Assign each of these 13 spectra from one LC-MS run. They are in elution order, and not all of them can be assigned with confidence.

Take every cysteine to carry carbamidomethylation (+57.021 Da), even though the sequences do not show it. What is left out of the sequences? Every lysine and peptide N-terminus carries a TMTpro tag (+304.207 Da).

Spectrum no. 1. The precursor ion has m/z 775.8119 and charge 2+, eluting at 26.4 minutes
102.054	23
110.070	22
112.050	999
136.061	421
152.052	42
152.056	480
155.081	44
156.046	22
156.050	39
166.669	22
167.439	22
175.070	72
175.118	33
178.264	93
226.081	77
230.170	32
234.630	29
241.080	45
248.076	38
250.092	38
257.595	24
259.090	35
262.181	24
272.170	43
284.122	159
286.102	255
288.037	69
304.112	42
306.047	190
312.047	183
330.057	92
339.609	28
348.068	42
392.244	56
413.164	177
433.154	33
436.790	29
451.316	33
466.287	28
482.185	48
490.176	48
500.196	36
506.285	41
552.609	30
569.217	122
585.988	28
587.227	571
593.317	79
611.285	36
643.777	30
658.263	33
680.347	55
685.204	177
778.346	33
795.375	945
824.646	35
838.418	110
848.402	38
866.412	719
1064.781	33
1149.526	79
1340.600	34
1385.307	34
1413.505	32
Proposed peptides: {"SNSSDAPGEES(ph)S": "probable, 90%", "SNSSDAPGEESS(ph)": "outside chance, 10%"}
These differ only in where the modification sits.
Molecular formula: C51[13C]7H93N14[15N]2O31P; Monoisotopic mass: 1549.6106 Da; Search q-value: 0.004; Termini: one end was not made by the enzyme
Matched peaks (best match):
* 795.375 = b5
* 866.412 = b6
* 587.227 = y6-H3PO4
* 413.164 = int(PGEE)
* 685.204 = y6
* 284.122 = int(DAP)
* 838.418 = a6
* 593.317 = b3
* 1149.526 = b9
* 175.070 = y2-H3PO4
* 392.244 = b1
* 680.347 = b4
* 490.176 = y5-H3PO4
* 304.112 = y3-H3PO4
* 506.285 = b2
* 848.402 = b6-H2O
* 658.263 = y7-H3PO4
* 778.346 = b5-NH3
* 433.154 = y4-H3PO4
* 102.054 = Imm-E

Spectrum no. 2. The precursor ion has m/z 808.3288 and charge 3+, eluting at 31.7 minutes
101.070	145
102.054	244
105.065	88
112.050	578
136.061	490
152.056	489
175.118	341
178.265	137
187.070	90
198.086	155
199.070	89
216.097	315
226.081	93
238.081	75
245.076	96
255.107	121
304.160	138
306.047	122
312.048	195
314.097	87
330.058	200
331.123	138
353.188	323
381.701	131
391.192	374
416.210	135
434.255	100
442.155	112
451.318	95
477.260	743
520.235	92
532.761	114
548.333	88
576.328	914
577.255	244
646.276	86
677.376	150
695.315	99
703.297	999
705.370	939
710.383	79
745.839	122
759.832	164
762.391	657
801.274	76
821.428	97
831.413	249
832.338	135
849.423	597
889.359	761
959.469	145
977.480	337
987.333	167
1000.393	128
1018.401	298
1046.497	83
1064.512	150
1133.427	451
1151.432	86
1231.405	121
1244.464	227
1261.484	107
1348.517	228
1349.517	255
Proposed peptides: {"GDVEGSQSQDEGEGS(ph)GESER": "secure, 99%"}
Molecular formula: C84[13C]7H145N26[15N]2O47P; Monoisotopic mass: 2421.9730 Da; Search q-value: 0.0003
Matched peaks:
* 703.297 = y7-H3PO4
* 705.370 = b4
* 576.328 = b3
* 889.359 = y9-H3PO4
* 477.260 = b2
* 762.391 = b5
* 849.423 = b6
* 1133.427 = y11-H3PO4
* 391.192 = y3
* 175.118 = y1
* 977.480 = b7
* 216.097 = int(SQ)
* 1018.401 = y10-H3PO4
* 1349.517 = y13-H3PO4 isotope
* 831.413 = b6-H2O
* 102.054 = Imm-E
* 577.255 = y5
* 1348.517 = y13-H3PO4
* 987.333 = y9
* 198.086 = int(SQ-H2O)
* 677.376 = a4
* 1064.512 = b8
* 101.070 = Imm-Q
* 959.469 = b7-H2O
* 304.160 = y2
* 331.123 = int(SQD)
* 832.338 = y8-H3PO4
* 1231.405 = y11
* 1261.484 = y12-H3PO4
* 821.428 = a6
* 245.076 = int(DE)
* 520.235 = y4
* 187.070 = int(EG)
* 548.333 = a3
* 646.276 = y6-H3PO4
* 1046.497 = b8-H2O
* 801.274 = y7

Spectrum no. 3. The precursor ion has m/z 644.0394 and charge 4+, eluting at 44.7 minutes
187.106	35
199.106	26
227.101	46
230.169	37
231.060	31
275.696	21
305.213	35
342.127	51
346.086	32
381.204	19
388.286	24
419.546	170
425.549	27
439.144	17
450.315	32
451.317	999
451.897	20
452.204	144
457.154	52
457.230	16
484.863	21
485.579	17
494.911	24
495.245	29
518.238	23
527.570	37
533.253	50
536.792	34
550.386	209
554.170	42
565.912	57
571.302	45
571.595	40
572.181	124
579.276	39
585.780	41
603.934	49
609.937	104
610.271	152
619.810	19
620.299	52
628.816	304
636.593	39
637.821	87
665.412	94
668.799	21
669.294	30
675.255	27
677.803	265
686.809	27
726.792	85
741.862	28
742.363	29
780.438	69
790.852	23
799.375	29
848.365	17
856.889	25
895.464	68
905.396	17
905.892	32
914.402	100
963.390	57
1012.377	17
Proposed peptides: {"RES(ph)RQES(ph)DPEDDDVK": "probable, 95%"}
Molecular formula: C86[13C]14H165N25[15N]4O45P2; Monoisotopic mass: 2572.1341 Da; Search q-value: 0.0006
Matched peaks:
* 451.317 = y1
* 677.803 = b8-H3PO4++
* 550.386 = y2
* 572.181 = int(PEDDD)
* 665.412 = y3
* 726.792 = b8++
* 780.438 = y4
* 895.464 = y5
* 963.390 = b13-H3PO4++
* 457.154 = int(DPED)
* 342.127 = int(DPE)
* 227.101 = int(PE)
* 585.780 = b6++
* 305.213 = cleaved tag
* 536.792 = b6-H3PO4++
* 346.086 = int(DDD)
* 231.060 = int(DD)
* 675.255 = b13+++
* 199.106 = int(PE-CO)
* 790.852 = b10-H3PO4++
* 275.696 = y2++
* 484.863 = b8+++
* 848.365 = b11-H3PO4++
* 1012.377 = b13++
* 457.230 = b4++

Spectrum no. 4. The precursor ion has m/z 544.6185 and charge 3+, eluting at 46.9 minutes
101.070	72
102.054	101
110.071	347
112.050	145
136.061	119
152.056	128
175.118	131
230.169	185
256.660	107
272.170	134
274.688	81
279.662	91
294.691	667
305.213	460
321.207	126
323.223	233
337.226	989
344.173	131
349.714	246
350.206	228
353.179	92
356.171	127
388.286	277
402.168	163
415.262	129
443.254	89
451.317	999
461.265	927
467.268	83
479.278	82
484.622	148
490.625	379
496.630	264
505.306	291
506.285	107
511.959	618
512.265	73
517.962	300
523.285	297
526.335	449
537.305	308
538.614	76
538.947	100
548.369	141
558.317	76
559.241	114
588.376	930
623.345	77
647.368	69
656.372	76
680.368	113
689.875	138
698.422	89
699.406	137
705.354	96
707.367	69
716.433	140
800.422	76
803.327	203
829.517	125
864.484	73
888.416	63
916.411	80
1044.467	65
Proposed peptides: {"SS(ph)PM(ox)LQHK": "probable, 85%", "S(ph)SPM(ox)LQHK": "outside chance, 15%"}
These differ only in where the modification sits.
Molecular formula: C55[13C]14H117N14[15N]4O22PS; Monoisotopic mass: 1630.8399 Da; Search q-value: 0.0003
Matched peaks (best match):
* 451.317 = y1
* 588.376 = y2
* 461.265 = b2-H3PO4
* 294.691 = y2++
* 511.959 = prec-H3PO4+++
* 305.213 = cleaved tag
* 110.071 = Imm-H
* 537.305 = y6++
* 523.285 = prec-CH4SO+++
* 505.306 = y6-CH4SO++
* 350.206 = y3-NH3++
* 803.327 = b4
* 716.433 = y3
* 699.406 = y3-NH3
* 415.262 = y4++
* 829.517 = y4
* 559.241 = b2
* 538.947 = prec-NH3+++
* 705.354 = b4-H3PO4
* 698.422 = y3-H2O
* 916.411 = b5
* 558.317 = b3-H3PO4
* 538.614 = prec-H2O+++
* 101.070 = Imm-Q
* 1044.467 = b6
* 888.416 = a5

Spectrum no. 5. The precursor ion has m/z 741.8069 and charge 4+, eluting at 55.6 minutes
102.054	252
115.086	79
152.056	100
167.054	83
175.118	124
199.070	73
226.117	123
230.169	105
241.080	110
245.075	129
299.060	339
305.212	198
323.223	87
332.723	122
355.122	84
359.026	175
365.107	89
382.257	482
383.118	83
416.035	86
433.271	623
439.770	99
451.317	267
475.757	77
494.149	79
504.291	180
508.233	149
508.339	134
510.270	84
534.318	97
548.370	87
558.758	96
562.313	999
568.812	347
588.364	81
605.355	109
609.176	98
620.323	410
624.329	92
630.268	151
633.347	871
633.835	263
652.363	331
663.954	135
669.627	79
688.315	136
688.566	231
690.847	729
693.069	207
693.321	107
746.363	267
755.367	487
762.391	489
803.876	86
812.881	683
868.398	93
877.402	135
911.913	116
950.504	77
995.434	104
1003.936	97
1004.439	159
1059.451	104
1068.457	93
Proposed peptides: {"QEAES(ph)DS(ph)EDEDEEEDVGKR": "probable, 95%"}
Molecular formula: C100[13C]14H182N26[15N]4O57P2; Monoisotopic mass: 2963.2091 Da; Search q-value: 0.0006
Matched peaks:
* 562.313 = b2
* 633.347 = b3
* 690.847 = y9++
* 812.881 = y11++
* 433.271 = b1
* 762.391 = b4
* 755.367 = y10++
* 382.257 = y4++
* 568.812 = y7++
* 746.363 = y10-H2O++
* 102.054 = Imm-E
* 305.212 = cleaved tag
* 504.291 = y6++
* 877.402 = y12++
* 245.075 = int(ED)
* 175.118 = y1
* 332.723 = y3++
* 911.913 = y13-H3PO4++
* 605.355 = a3
* 439.770 = y5++
* 534.318 = a2
* 868.398 = y12-H2O++
* 624.329 = y8-H2O++
* 803.876 = y11-H2O++

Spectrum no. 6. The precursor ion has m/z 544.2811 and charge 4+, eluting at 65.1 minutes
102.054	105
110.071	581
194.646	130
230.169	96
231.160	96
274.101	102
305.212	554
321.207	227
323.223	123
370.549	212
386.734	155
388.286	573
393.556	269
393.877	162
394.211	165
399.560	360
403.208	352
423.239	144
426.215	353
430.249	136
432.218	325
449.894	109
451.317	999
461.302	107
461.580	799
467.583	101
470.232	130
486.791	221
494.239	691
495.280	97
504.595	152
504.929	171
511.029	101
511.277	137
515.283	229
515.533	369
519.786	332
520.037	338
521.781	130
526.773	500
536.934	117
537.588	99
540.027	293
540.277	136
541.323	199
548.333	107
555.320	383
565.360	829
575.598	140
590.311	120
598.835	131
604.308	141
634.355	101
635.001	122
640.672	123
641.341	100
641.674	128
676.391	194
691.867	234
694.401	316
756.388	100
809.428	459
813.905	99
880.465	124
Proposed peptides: {"RLS(ph)ESLHSADENK": "favoured, 70%", "RLSES(ph)LHSADENK": "outside chance, 20%"}
These differ only in where the modification sits.
Matched peaks (best match):
* 451.317 = y1
* 565.360 = y2
* 494.239 = b10+++
* 110.071 = Imm-H
* 305.212 = cleaved tag
* 526.773 = b6-H2O++
* 809.428 = y4
* 555.320 = b7-H3PO4++
* 403.208 = b7+++
* 520.037 = prec-H3PO4++++ isotope
* 519.786 = prec-H3PO4++++
* 432.218 = b8+++
* 694.401 = y3
* 540.027 = prec-NH3++++
* 691.867 = b10-H3PO4++
* 486.791 = b6-H3PO4++
* 676.391 = y3-H2O
* 386.734 = b4-H3PO4++
* 604.308 = b7++
* 430.249 = b5-H3PO4++
* 540.277 = prec-NH3++++ isotope
* 598.835 = b8-H3PO4++
* 470.232 = b5-H2O++
* 880.465 = y5
* 548.333 = y2-NH3
* 102.054 = Imm-E
* 274.101 = int(SAD)
* 634.355 = b9-H3PO4++
* 756.388 = b11-H3PO4++
* 231.160 = b1++

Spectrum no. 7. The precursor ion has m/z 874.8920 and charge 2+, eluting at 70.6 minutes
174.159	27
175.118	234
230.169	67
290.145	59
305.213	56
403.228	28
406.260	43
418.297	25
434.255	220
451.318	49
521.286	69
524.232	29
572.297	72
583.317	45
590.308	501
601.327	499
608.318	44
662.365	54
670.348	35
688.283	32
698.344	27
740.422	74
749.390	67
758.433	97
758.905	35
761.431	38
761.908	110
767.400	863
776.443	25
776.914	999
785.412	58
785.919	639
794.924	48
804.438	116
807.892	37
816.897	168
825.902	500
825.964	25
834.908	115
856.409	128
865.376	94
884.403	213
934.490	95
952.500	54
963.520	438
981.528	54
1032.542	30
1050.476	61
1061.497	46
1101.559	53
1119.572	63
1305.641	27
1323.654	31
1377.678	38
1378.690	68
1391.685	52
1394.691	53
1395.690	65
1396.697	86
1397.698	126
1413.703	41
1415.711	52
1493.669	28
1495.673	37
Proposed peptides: {"ESS(ph)PVPS(ph)PTLDR": "secure, 98%"}
Molecular formula: C62[13C]7H116N16[15N]2O30P2; Monoisotopic mass: 1747.7756 Da; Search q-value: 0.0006
Matched peaks:
* 767.400 = y7-H3PO4
* 590.308 = b3-H3PO4
* 825.902 = prec-H3PO4++
* 601.327 = y5
* 963.520 = y9-H3PO4
* 175.118 = y1
* 434.255 = b1
* 884.403 = b5
* 856.409 = a5
* 865.376 = y7
* 521.286 = b2
* 1050.476 = b7-H3PO4
* 290.145 = y2
* 305.213 = cleaved tag
* 1061.497 = y9
* 583.317 = y5-H2O
* 406.260 = a1
* 670.348 = y6-H3PO4
* 688.283 = b3
* 403.228 = y3

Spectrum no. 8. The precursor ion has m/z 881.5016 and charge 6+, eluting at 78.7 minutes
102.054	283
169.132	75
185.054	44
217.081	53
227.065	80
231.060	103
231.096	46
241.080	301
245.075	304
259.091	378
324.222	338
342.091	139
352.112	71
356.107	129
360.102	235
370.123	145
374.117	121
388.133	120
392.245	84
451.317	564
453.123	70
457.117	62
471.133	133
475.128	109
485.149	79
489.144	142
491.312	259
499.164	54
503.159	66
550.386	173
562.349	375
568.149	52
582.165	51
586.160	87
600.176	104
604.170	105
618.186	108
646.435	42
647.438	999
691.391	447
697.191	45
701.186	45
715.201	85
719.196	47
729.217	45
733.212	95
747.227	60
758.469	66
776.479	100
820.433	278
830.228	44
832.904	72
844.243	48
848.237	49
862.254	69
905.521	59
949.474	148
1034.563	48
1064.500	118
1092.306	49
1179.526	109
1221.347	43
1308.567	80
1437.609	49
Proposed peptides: {"SLGEVNFTATAEALQSPELCGNKLTEVPALVHKDTVVK at M+1": "uncertain, 45%", "SLGEVN(deam)FTATAEALQSPELCGNKLTEVPALVHKDTVVK": "outside chance, 5%"}
The extra dalton could be deamidation or an isotope peak.
Matched peaks (best match):
* 451.317 = y1
* 691.391 = b4
* 562.349 = b3
* 102.054 = Imm-E
* 550.386 = y2
* 392.245 = b1
* 758.469 = y8-H2O++

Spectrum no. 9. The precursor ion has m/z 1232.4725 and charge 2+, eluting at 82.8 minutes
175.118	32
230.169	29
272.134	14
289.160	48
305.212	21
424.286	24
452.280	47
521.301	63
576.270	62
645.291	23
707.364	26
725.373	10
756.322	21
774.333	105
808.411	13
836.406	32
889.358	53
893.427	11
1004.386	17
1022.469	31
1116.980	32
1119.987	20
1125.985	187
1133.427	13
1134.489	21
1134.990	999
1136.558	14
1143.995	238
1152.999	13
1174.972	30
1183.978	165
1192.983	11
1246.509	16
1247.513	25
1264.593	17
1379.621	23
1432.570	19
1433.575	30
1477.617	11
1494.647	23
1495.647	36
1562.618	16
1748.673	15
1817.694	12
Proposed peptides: {"FS(ph)GEEGEIEDDES(ph)GTENR": "probable, 95%"}
Molecular formula: C87[13C]7H145N23[15N]2O48P2; Monoisotopic mass: 2462.9325 Da; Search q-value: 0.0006
Matched peaks:
* 774.333 = y7-H3PO4
* 521.301 = b2-H3PO4
* 576.270 = y5
* 889.358 = y8-H3PO4
* 289.160 = y2
* 452.280 = b1
* 1495.647 = b11-H3PO4 isotope
* 836.406 = b5-H3PO4
* 175.118 = y1
* 1022.469 = b7-H3PO4
* 1433.575 = y13-H3PO4 isotope
* 707.364 = b4-H3PO4
* 424.286 = a1
* 1494.647 = b11-H3PO4
* 645.291 = y6-H3PO4
* 1379.621 = b10-H3PO4
* 305.212 = cleaved tag
* 1432.570 = y13-H3PO4
* 1264.593 = b9-H3PO4
* 1004.386 = y9-H3PO4
* 1246.509 = y11-H3PO4
* 272.134 = y2-NH3
* 1133.427 = y10-H3PO4
* 893.427 = b6-H3PO4

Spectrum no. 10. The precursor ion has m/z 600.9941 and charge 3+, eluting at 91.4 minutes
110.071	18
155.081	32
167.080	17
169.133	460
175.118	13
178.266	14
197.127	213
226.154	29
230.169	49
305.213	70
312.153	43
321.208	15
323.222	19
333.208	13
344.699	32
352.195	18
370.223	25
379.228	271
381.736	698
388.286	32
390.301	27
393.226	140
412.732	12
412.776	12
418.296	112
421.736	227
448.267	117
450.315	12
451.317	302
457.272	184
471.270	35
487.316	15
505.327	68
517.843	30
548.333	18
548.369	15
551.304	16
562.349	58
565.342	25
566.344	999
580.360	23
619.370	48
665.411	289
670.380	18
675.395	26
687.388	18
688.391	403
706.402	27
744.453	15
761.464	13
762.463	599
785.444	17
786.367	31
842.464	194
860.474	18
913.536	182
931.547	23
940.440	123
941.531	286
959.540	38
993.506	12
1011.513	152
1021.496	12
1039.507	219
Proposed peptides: {"LSGGS(ph)PGVPVDK": "secure, 99%"}
Molecular formula: C64[13C]14H132N15[15N]4O26P; Monoisotopic mass: 1799.9680 Da; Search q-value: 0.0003
Matched peaks:
* 566.344 = y2
* 381.736 = y4++
* 762.463 = y4
* 169.133 = int(VP-CO)
* 688.391 = b5-H3PO4
* 451.317 = y1
* 665.411 = y3
* 941.531 = b8-H3PO4
* 1039.507 = b8
* 197.127 = int(VP)
* 842.464 = b7-H3PO4
* 1011.513 = a8
* 940.440 = b7
* 418.296 = b1
* 305.213 = cleaved tag
* 505.327 = b2
* 562.349 = b3
* 619.370 = b4
* 312.153 = int(PVD)
* 155.081 = int(PG)
* 786.367 = b5
* 390.301 = a1
* 548.333 = y2-H2O
* 785.444 = b6-H3PO4
* 744.453 = y4-H2O
* 487.316 = b2-H2O
* 333.208 = y3++
* 1021.496 = b8-H2O

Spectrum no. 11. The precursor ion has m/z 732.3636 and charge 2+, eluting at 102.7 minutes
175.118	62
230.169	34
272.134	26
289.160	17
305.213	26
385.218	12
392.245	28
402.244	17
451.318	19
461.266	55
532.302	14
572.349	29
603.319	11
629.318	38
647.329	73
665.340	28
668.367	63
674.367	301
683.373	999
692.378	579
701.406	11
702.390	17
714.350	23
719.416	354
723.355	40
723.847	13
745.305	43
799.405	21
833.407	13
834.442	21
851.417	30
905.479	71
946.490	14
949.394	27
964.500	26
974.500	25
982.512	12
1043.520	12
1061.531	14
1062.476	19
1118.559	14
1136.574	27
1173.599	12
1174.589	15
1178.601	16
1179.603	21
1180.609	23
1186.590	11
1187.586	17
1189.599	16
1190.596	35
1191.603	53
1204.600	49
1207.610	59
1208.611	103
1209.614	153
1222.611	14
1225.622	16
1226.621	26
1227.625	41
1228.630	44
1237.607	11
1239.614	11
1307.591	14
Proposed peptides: {"SS(ph)ADFGLLNR": "secure, 98%"}
Molecular formula: C54[13C]7H100N15[15N]2O22P; Monoisotopic mass: 1462.7142 Da
Matched peaks:
* 683.373 = prec-H3PO4++
* 719.416 = y6
* 647.329 = b4-H3PO4
* 905.479 = y8
* 175.118 = y1
* 461.266 = b2-H3PO4
* 745.305 = b4
* 723.355 = prec-H2O++
* 851.417 = b6-H3PO4
* 572.349 = y5
* 392.245 = b1
* 949.394 = b6
* 272.134 = y2-NH3
* 305.213 = cleaved tag
* 964.500 = b7-H3PO4
* 974.500 = y9-H3PO4
* 834.442 = y7
* 1062.476 = b7
* 402.244 = y3
* 702.390 = y6-NH3
* 289.160 = y2
* 532.302 = b3-H3PO4
* 723.847 = prec-NH3++
* 385.218 = y3-NH3

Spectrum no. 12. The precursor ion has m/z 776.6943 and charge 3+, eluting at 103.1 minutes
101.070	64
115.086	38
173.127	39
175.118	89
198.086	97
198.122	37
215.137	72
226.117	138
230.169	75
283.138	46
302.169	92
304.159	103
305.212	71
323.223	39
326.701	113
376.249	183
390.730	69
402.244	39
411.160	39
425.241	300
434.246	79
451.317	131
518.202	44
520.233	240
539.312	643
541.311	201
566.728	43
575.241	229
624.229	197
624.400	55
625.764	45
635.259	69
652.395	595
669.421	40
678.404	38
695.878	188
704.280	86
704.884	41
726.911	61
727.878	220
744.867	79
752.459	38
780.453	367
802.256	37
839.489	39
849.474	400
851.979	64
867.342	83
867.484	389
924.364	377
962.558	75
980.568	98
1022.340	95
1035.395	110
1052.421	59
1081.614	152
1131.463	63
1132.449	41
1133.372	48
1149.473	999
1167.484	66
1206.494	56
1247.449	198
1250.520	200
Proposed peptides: {"AYLQSITPQGYS(ph)DSEER": "secure, 99%"}
Molecular formula: C91[13C]7H152N23[15N]2O38P; Monoisotopic mass: 2327.0643 Da; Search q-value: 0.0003
Matched peaks:
* 1149.473 = y10-H3PO4
* 539.312 = b2
* 652.395 = b3
* 849.474 = b5-H2O
* 867.484 = b5
* 924.364 = y8-H3PO4
* 780.453 = b4
* 520.233 = y4
* 575.241 = y10-H3PO4++
* 1250.520 = y11-H3PO4
* 1247.449 = y10
* 624.229 = y10++
* 376.249 = b1
* 1081.614 = b7
* 226.117 = int(PQ)
* 304.159 = y2
* 980.568 = b6
* 1022.340 = y8
* 302.169 = int(SIT)
* 175.118 = y1
* 704.280 = y6-H3PO4
* 867.342 = y7-H3PO4
* 962.558 = b6-H2O
* 215.137 = int(IT)
* 305.212 = cleaved tag
* 635.259 = y5
* 101.070 = Imm-Q
* 1052.421 = y9-H3PO4
* 624.400 = a3
* 1133.372 = y9-NH3
* 283.138 = int(PQG)
* 625.764 = y11-H3PO4++
* 839.489 = a5
* 752.459 = a4
* 198.122 = int(PQ-CO)
* 802.256 = y6

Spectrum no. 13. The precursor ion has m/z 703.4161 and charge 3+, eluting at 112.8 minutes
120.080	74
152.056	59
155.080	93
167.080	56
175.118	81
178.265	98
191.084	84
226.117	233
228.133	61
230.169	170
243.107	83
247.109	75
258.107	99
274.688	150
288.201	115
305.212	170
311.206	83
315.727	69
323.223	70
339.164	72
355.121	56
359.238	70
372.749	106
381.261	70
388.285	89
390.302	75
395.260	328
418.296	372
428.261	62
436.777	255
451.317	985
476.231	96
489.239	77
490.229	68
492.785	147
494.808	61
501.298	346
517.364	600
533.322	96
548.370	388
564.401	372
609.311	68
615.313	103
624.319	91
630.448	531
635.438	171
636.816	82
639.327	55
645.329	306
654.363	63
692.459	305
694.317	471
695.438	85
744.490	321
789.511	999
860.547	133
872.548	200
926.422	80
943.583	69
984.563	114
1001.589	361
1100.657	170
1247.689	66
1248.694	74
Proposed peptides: {"IVLNQEVM(ox)APGAIK at M+1": "secure, 99%"}
Molecular formula: C82[13C]14H165N19[15N]4O26S; Monoisotopic mass: 2106.2368 Da
Matched peaks:
* 789.511 = y5
* 451.317 = y1
* 517.364 = b2
* 630.448 = b3
* 564.401 = y2
* 418.296 = b1
* 1001.589 = b6
* 395.260 = y5++
* 744.490 = b4
* 692.459 = y4
* 226.117 = int(APG)
* 872.548 = b5
* 635.438 = y3
* 1100.657 = b7
* 305.212 = cleaved tag
* 860.547 = y6
* 984.563 = b6-NH3
* 258.107 = int(QE)
* 155.080 = int(PG)
* 243.107 = int(NQ)
* 247.109 = int(VM(ox))
* 390.302 = a1
* 1248.694 = b8 isotope
* 943.583 = y7-CH4SO
* 1247.689 = b8
* 228.133 = int(LN)

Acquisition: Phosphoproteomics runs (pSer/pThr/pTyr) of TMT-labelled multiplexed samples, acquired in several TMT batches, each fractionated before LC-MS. The sample: fraction: 1. The peptides come from proteins digested with trypsin. For these spectra the fragmentation method was HCD.